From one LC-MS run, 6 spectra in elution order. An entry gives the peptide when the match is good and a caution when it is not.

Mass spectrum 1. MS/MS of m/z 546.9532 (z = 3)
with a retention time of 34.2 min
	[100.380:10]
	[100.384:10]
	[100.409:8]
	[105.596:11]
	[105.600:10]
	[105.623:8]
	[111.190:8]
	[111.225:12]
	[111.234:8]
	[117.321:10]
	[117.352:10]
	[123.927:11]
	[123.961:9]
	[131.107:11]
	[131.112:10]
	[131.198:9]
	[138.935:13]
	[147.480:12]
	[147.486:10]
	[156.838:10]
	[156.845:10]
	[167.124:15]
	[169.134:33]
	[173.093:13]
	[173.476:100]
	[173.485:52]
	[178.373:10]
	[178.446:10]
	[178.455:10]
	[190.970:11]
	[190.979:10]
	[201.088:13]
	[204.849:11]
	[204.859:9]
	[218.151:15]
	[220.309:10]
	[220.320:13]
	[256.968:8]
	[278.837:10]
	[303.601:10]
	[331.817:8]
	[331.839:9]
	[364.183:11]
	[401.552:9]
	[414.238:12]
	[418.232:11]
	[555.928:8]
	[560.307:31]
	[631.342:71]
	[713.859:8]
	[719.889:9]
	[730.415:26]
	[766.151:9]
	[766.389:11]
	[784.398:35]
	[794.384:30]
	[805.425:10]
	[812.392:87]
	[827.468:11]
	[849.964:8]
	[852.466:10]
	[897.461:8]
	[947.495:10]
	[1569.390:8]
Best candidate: EAPRAESAPVAAAAEAK (90%)
Formula: C69H115N21O25
Backbone bonds with an ion: 7 of 16
Marked peaks:
	[100.380:10] (n/a)
	[100.384:10] (n/a)
	[100.409:8] (n/a)
	[105.596:11] (n/a)
	[105.600:10] (n/a)
	[105.623:8] (n/a)
	[111.190:8] (n/a)
	[111.225:12] (n/a)
	[111.234:8] (n/a)
	[117.321:10] (n/a)
	[117.352:10] (n/a)
	[123.927:11] (n/a)
	[123.961:9] (n/a)
	[131.107:11] (n/a)
	[131.112:10] (n/a)
	[131.198:9] (n/a)
	[138.935:13] (n/a)
	[147.480:12] (n/a)
	[147.486:10] (n/a)
	[156.838:10] (n/a)
	[156.845:10] (n/a)
	[167.124:15] (n/a)
	[169.134:33] (n/a)
	[173.093:13] (a2)
	[173.476:100] (n/a)
	[173.485:52] (n/a)
	[178.373:10] (n/a)
	[178.446:10] (n/a)
	[178.455:10] (n/a)
	[190.970:11] (n/a)
	[190.979:10] (n/a)
	[201.088:13] (b2)
	[204.849:11] (n/a)
	[204.859:9] (n/a)
	[218.151:15] (y2)
	[220.309:10] (n/a)
	[220.320:13] (n/a)
	[256.968:8] (n/a)
	[278.837:10] (n/a)
	[303.601:10] (n/a)
	[331.817:8] (n/a)
	[331.839:9] (n/a)
	[364.183:11] (n/a)
	[401.552:9] (n/a)
	[414.238:12] (y9++)
	[418.232:11] (y4)
	[555.928:8] (n/a)
	[560.307:31] (y6)
	[631.342:71] (y7)
	[713.859:8] (n/a)
	[719.889:9] (y15++)
	[730.415:26] (y8)
	[766.151:9] (n/a)
	[766.389:11] (n/a)
	[784.398:35] (a8)
	[794.384:30] (b8-H2O)
	[805.425:10] (n/a)
	[812.392:87] (b8)
	[827.468:11] (y9)
	[849.964:8] (n/a)
	[852.466:10] (n/a)
	[897.461:8] (n/a)
	[947.495:10] (n/a)
	[1569.390:8] (n/a)

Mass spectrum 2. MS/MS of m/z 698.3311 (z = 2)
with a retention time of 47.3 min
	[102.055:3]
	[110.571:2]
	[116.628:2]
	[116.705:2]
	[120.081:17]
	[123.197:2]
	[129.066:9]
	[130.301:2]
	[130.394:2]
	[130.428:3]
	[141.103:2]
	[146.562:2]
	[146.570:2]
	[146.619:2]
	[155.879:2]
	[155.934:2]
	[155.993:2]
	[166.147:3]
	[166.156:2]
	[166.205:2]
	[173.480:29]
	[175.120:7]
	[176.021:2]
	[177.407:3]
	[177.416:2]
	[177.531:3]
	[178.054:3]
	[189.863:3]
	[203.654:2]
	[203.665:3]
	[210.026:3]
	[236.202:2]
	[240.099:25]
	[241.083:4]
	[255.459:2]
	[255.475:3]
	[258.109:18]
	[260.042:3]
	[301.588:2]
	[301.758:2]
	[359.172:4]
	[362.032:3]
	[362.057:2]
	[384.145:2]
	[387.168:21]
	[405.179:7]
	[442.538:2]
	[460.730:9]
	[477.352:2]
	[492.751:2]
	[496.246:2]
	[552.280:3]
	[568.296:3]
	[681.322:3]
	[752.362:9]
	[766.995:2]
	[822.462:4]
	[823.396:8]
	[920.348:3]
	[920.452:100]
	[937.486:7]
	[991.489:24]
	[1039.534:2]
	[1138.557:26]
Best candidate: EQFAPAAETFER (99%)
Formula: C62H90N16O21
Backbone bonds with an ion: 8 of 11
Marked peaks:
	[102.055:3] (a1)
	[110.571:2] (n/a)
	[116.628:2] (n/a)
	[116.705:2] (n/a)
	[120.081:17] (imm(F))
	[123.197:2] (n/a)
	[129.066:9] (n/a)
	[130.301:2] (n/a)
	[130.394:2] (n/a)
	[130.428:3] (n/a)
	[141.103:2] (n/a)
	[146.562:2] (n/a)
	[146.570:2] (n/a)
	[146.619:2] (n/a)
	[155.879:2] (n/a)
	[155.934:2] (n/a)
	[155.993:2] (n/a)
	[166.147:3] (n/a)
	[166.156:2] (n/a)
	[166.205:2] (n/a)
	[173.480:29] (n/a)
	[175.120:7] (y1)
	[176.021:2] (n/a)
	[177.407:3] (n/a)
	[177.416:2] (n/a)
	[177.531:3] (n/a)
	[178.054:3] (n/a)
	[189.863:3] (n/a)
	[203.654:2] (n/a)
	[203.665:3] (n/a)
	[210.026:3] (n/a)
	[236.202:2] (n/a)
	[240.099:25] (b2-H2O)
	[241.083:4] (b2-NH3)
	[255.459:2] (n/a)
	[255.475:3] (n/a)
	[258.109:18] (b2)
	[260.042:3] (n/a)
	[301.588:2] (n/a)
	[301.758:2] (n/a)
	[359.172:4] (n/a)
	[362.032:3] (n/a)
	[362.057:2] (n/a)
	[384.145:2] (n/a)
	[387.168:21] (b3-H2O)
	[405.179:7] (b3)
	[442.538:2] (n/a)
	[460.730:9] (y8++)
	[477.352:2] (n/a)
	[492.751:2] (n/a)
	[496.246:2] (y9++)
	[552.280:3] (y4)
	[568.296:3] (n/a)
	[681.322:3] (y5)
	[752.362:9] (y6)
	[766.995:2] (n/a)
	[822.462:4] (n/a)
	[823.396:8] (y7)
	[920.348:3] (n/a)
	[920.452:100] (y8)
	[937.486:7] (n/a)
	[991.489:24] (y9)
	[1039.534:2] (n/a)
	[1138.557:26] (y10)

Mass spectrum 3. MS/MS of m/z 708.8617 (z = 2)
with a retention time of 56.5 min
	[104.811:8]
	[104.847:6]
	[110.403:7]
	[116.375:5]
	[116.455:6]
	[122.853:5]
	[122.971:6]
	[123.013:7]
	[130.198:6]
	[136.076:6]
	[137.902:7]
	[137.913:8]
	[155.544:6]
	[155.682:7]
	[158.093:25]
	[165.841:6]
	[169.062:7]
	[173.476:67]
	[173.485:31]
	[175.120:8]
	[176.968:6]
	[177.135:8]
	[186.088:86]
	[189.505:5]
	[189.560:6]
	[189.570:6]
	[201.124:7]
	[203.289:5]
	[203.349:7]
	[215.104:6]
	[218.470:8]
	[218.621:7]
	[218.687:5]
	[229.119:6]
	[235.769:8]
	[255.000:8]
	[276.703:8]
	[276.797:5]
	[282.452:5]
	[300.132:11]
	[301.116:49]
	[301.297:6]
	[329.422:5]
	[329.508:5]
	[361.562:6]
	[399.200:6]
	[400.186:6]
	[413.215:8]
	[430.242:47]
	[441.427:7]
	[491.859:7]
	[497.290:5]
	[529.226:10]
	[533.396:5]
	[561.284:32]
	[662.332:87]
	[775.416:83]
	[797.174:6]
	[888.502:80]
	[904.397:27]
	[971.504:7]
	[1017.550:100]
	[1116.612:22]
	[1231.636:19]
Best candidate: NADVELITMPSAR (99%)
Formula: C59H101N17O21S
Backbone bonds with an ion: 9 of 12
Marked peaks:
	[104.811:8] (n/a)
	[104.847:6] (n/a)
	[110.403:7] (n/a)
	[116.375:5] (n/a)
	[116.455:6] (n/a)
	[122.853:5] (n/a)
	[122.971:6] (n/a)
	[123.013:7] (n/a)
	[130.198:6] (n/a)
	[136.076:6] (n/a)
	[137.902:7] (n/a)
	[137.913:8] (n/a)
	[155.544:6] (n/a)
	[155.682:7] (n/a)
	[158.093:25] (a2)
	[165.841:6] (n/a)
	[169.062:7] (b2-NH3)
	[173.476:67] (n/a)
	[173.485:31] (n/a)
	[175.120:8] (y1)
	[176.968:6] (n/a)
	[177.135:8] (n/a)
	[186.088:86] (b2)
	[189.505:5] (n/a)
	[189.560:6] (n/a)
	[189.570:6] (n/a)
	[201.124:7] (VE-CO internal)
	[203.289:5] (n/a)
	[203.349:7] (n/a)
	[215.104:6] (DV internal)
	[218.470:8] (n/a)
	[218.621:7] (n/a)
	[218.687:5] (n/a)
	[229.119:6] (VE internal)
	[235.769:8] (n/a)
	[255.000:8] (n/a)
	[276.703:8] (n/a)
	[276.797:5] (n/a)
	[282.452:5] (n/a)
	[300.132:11] (n/a)
	[301.116:49] (b3)
	[301.297:6] (n/a)
	[329.422:5] (n/a)
	[329.508:5] (n/a)
	[361.562:6] (n/a)
	[399.200:6] (n/a)
	[400.186:6] (b4)
	[413.215:8] (y4-NH3)
	[430.242:47] (y4)
	[441.427:7] (n/a)
	[491.859:7] (n/a)
	[497.290:5] (n/a)
	[529.226:10] (b5)
	[533.396:5] (n/a)
	[561.284:32] (y5)
	[662.332:87] (y6)
	[775.416:83] (y7)
	[797.174:6] (n/a)
	[888.502:80] (y8)
	[904.397:27] (n/a)
	[971.504:7] (n/a)
	[1017.550:100] (y9)
	[1116.612:22] (y10)
	[1231.636:19] (y11)

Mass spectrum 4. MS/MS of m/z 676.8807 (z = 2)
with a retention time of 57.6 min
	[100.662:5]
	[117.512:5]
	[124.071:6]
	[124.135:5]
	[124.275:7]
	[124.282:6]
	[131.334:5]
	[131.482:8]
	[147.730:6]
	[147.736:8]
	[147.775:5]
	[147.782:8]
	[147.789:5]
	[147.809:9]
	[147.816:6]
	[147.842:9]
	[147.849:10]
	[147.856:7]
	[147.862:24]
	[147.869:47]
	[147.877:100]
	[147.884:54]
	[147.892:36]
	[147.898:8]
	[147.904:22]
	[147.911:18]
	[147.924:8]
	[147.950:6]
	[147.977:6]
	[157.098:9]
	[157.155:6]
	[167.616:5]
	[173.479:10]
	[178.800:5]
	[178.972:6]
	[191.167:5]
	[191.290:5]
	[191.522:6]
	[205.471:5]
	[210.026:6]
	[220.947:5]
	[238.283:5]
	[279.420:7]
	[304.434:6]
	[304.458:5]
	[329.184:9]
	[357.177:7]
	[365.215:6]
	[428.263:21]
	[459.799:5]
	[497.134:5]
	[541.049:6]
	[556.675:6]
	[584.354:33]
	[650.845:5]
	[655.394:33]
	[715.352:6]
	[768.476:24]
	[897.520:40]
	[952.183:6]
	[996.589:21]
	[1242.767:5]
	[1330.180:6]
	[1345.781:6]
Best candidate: VGAEVEIAGVPVGR (99%)
Formula: C59H101N17O19
Backbone bonds with an ion: 7 of 13
Marked peaks:
	[100.662:5] (n/a)
	[117.512:5] (n/a)
	[124.071:6] (n/a)
	[124.135:5] (n/a)
	[124.275:7] (n/a)
	[124.282:6] (n/a)
	[131.334:5] (n/a)
	[131.482:8] (n/a)
	[147.730:6] (n/a)
	[147.736:8] (n/a)
	[147.775:5] (n/a)
	[147.782:8] (n/a)
	[147.789:5] (n/a)
	[147.809:9] (n/a)
	[147.816:6] (n/a)
	[147.842:9] (n/a)
	[147.849:10] (n/a)
	[147.856:7] (n/a)
	[147.862:24] (n/a)
	[147.869:47] (n/a)
	[147.877:100] (n/a)
	[147.884:54] (n/a)
	[147.892:36] (n/a)
	[147.898:8] (n/a)
	[147.904:22] (n/a)
	[147.911:18] (n/a)
	[147.924:8] (n/a)
	[147.950:6] (n/a)
	[147.977:6] (n/a)
	[157.098:9] (b2)
	[157.155:6] (n/a)
	[167.616:5] (n/a)
	[173.479:10] (n/a)
	[178.800:5] (n/a)
	[178.972:6] (n/a)
	[191.167:5] (n/a)
	[191.290:5] (n/a)
	[191.522:6] (n/a)
	[205.471:5] (n/a)
	[210.026:6] (n/a)
	[220.947:5] (n/a)
	[238.283:5] (n/a)
	[279.420:7] (n/a)
	[304.434:6] (n/a)
	[304.458:5] (n/a)
	[329.184:9] (a4)
	[357.177:7] (b4)
	[365.215:6] (n/a)
	[428.263:21] (y4)
	[459.799:5] (n/a)
	[497.134:5] (n/a)
	[541.049:6] (n/a)
	[556.675:6] (n/a)
	[584.354:33] (y6)
	[650.845:5] (n/a)
	[655.394:33] (y7)
	[715.352:6] (n/a)
	[768.476:24] (y8)
	[897.520:40] (y9)
	[952.183:6] (n/a)
	[996.589:21] (y10)
	[1242.767:5] (n/a)
	[1330.180:6] (n/a)
	[1345.781:6] (n/a)

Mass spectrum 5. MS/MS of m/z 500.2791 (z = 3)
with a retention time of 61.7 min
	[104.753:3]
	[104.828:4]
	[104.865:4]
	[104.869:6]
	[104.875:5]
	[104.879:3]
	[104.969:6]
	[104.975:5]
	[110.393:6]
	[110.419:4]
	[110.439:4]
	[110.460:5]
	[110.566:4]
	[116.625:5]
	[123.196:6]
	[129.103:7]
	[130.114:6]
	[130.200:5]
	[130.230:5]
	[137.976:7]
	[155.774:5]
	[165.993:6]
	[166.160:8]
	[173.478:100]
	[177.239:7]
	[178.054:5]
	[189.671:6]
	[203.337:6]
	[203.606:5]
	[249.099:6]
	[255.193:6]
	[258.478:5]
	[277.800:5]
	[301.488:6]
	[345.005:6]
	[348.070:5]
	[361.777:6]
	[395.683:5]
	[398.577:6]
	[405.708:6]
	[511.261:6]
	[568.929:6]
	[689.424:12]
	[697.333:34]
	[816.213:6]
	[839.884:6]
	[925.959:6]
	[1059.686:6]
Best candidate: GRPAEADIAELTKK (60%)
Marked peaks:
	[104.753:3] (n/a)
	[104.828:4] (n/a)
	[104.865:4] (n/a)
	[104.869:6] (n/a)
	[104.875:5] (n/a)
	[104.879:3] (n/a)
	[104.969:6] (n/a)
	[104.975:5] (n/a)
	[110.393:6] (n/a)
	[110.419:4] (n/a)
	[110.439:4] (n/a)
	[110.460:5] (n/a)
	[110.566:4] (n/a)
	[116.625:5] (n/a)
	[123.196:6] (n/a)
	[129.103:7] (y1-H2O)
	[130.114:6] (n/a)
	[130.200:5] (n/a)
	[130.230:5] (n/a)
	[137.976:7] (n/a)
	[155.774:5] (n/a)
	[165.993:6] (n/a)
	[166.160:8] (n/a)
	[173.478:100] (n/a)
	[177.239:7] (n/a)
	[178.054:5] (n/a)
	[189.671:6] (n/a)
	[203.337:6] (n/a)
	[203.606:5] (n/a)
	[249.099:6] (n/a)
	[255.193:6] (n/a)
	[258.478:5] (n/a)
	[277.800:5] (n/a)
	[301.488:6] (n/a)
	[345.005:6] (n/a)
	[348.070:5] (n/a)
	[361.777:6] (n/a)
	[395.683:5] (n/a)
	[398.577:6] (n/a)
	[405.708:6] (b8++)
	[511.261:6] (b5)
	[568.929:6] (n/a)
	[689.424:12] (y6)
	[697.333:34] (b7)
	[816.213:6] (n/a)
	[839.884:6] (n/a)
	[925.959:6] (n/a)
	[1059.686:6] (n/a)

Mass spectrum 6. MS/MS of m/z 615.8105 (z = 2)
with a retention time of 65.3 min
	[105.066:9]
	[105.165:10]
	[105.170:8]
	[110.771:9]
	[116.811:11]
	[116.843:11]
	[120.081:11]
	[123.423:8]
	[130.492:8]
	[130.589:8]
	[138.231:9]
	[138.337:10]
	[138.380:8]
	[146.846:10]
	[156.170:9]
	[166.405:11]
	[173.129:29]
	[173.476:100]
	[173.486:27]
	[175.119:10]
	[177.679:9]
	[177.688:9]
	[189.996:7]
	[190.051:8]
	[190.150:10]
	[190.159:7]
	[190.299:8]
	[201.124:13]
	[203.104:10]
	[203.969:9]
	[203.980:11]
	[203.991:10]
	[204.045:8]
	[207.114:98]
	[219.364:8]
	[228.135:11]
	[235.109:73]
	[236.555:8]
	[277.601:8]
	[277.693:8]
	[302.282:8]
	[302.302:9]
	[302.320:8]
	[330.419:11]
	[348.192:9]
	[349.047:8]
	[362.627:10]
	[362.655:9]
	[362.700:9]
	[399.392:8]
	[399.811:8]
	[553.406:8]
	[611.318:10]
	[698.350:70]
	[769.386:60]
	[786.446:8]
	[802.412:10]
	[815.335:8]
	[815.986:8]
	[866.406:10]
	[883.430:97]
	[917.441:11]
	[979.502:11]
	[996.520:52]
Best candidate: SFLNASTSFTR (99%)
Formula: C54H83N15O18
Backbone bonds with an ion: 6 of 10
Marked peaks:
	[105.066:9] (n/a)
	[105.165:10] (n/a)
	[105.170:8] (n/a)
	[110.771:9] (n/a)
	[116.811:11] (n/a)
	[116.843:11] (n/a)
	[120.081:11] (imm(F))
	[123.423:8] (n/a)
	[130.492:8] (n/a)
	[130.589:8] (n/a)
	[138.231:9] (n/a)
	[138.337:10] (n/a)
	[138.380:8] (n/a)
	[146.846:10] (n/a)
	[156.170:9] (n/a)
	[166.405:11] (n/a)
	[173.129:29] (n/a)
	[173.476:100] (n/a)
	[173.486:27] (n/a)
	[175.119:10] (y1)
	[177.679:9] (n/a)
	[177.688:9] (n/a)
	[189.996:7] (n/a)
	[190.051:8] (n/a)
	[190.150:10] (n/a)
	[190.159:7] (n/a)
	[190.299:8] (n/a)
	[201.124:13] (n/a)
	[203.104:10] (n/a)
	[203.969:9] (n/a)
	[203.980:11] (n/a)
	[203.991:10] (n/a)
	[204.045:8] (n/a)
	[207.114:98] (a2)
	[219.364:8] (n/a)
	[228.135:11] (LN internal)
	[235.109:73] (b2)
	[236.555:8] (n/a)
	[277.601:8] (n/a)
	[277.693:8] (n/a)
	[302.282:8] (n/a)
	[302.302:9] (n/a)
	[302.320:8] (n/a)
	[330.419:11] (n/a)
	[348.192:9] (b3)
	[349.047:8] (n/a)
	[362.627:10] (n/a)
	[362.655:9] (n/a)
	[362.700:9] (n/a)
	[399.392:8] (n/a)
	[399.811:8] (n/a)
	[553.406:8] (n/a)
	[611.318:10] (y5)
	[698.350:70] (y6)
	[769.386:60] (y7)
	[786.446:8] (n/a)
	[802.412:10] (n/a)
	[815.335:8] (n/a)
	[815.986:8] (n/a)
	[866.406:10] (y8-NH3)
	[883.430:97] (y8)
	[917.441:11] (n/a)
	[979.502:11] (n/a)
	[996.520:52] (y9)

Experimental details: organism=Nitratidesulfovibrio vulgaris str. Hildenborough. Experimental condition: strain: Hildenborough DSM 644; material: whole cell pellet; treatment: no sulfamethoxazole; dose: 0 µM; medium: hydrogen, acetate, sulfate; time: day 31, late stationary phase; extract: tryptic digest of crude extract. Proteolytic enzyme: trypsin. Acquisition details: instrument Orbitrap Fusion, fragmentation HCD.